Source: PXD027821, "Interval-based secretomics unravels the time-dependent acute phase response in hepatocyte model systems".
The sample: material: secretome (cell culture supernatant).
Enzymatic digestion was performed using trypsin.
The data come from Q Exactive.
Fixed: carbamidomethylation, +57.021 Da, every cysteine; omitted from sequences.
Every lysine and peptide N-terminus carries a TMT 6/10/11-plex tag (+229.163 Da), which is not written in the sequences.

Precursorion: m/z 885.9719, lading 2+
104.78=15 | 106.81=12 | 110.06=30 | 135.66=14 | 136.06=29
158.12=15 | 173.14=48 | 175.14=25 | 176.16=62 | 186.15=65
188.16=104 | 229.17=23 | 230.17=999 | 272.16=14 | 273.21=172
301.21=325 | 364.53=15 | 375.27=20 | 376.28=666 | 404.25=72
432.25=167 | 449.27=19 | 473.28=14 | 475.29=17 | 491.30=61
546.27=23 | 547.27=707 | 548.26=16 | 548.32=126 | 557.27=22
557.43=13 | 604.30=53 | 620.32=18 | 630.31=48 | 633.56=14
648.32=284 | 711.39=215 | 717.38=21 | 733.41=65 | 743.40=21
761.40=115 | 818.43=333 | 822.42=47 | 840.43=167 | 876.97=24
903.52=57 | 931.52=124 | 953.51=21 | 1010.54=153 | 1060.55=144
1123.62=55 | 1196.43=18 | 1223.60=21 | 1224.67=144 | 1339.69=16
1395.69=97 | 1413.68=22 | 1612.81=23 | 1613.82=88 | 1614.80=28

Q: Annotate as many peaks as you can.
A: {"y1": 376.28, "y2": 491.30, "y3": 548.32, "y4": 711.39, "y5": 840.43, "y6": 953.51, "y7": 1010.54, "y8": 1123.62, "y9": 1224.67, "y10": 1339.69, "b1": 301.21, "b2": 432.25, "b3": 547.27, "b4": 648.32, "b5": 761.40, "b6": 818.43, "b8": 1060.55, "y5-H2O": 822.42, "b4-H2O": 630.31, "b5-H2O": 743.40, "a1": 273.21, "a2": 404.25, "a5": 733.41, "prec-H2O^2": 876.97, "int. TLG": 272.16, "intact tag": 230.17}

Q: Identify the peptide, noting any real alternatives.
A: AMDTLGIEYGDK (confidence 99%)

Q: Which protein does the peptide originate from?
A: Guanine nucleotide-binding protein G(o) subunit alpha (GNAO1, P09471), residues 87 to 98.